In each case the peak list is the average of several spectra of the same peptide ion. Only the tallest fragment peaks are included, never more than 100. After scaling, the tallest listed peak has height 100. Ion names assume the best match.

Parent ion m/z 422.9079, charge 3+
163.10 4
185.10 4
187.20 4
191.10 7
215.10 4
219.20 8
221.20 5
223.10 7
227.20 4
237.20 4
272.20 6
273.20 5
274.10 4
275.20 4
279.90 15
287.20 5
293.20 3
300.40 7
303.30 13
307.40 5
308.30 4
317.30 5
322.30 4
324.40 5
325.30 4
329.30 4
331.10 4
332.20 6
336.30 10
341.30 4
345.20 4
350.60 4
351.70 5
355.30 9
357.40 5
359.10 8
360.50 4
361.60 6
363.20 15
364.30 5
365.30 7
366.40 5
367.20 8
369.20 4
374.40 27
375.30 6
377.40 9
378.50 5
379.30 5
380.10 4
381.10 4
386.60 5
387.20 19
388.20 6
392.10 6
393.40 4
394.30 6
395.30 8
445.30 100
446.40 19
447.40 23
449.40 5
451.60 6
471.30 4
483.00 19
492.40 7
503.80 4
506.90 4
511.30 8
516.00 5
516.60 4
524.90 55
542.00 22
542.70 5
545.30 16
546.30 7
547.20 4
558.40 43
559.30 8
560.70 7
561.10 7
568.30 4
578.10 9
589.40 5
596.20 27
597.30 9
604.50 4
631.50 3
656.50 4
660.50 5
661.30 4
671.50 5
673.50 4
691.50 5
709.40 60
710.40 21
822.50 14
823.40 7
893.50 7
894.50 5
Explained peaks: {"b2": 219.20, "y6^2": 279.90, "y3": 303.30, "y7^2": 336.30, "b6^2": 355.30, "y4": 374.40, "y4+i": 375.30, "y5": 445.30, "y5+i": 446.40, "b8^2": 447.40, "b9^2": 483.00, "y10^2": 524.90, "y6": 558.40, "y6+i": 559.30, "b5": 596.20, "b5+i": 597.30, "y7": 671.50, "b6": 709.40, "b6+i": 710.40, "b7": 822.50, "b7+i": 823.40, "b8": 893.50, "b8+i": 894.50}
Call: AFFTELLAAGVK [0.99]
PTMs: none | Calculated monoisotopic mass: 1265.7020 Da | Bonds covered: 6 of 11 | Protein match: Cardiolipin synthase A (clsA, P0A6H8) | Position in protein: 383-394 | Taxon: Escherichia coli | Order not shown by the fragments: A1-F2, F3-E5, G10-K12

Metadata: Source species: Escherichia coli. Peptides were fragmented with CID. Fragments were measured at unit resolution, so match them within 0.5 m/z.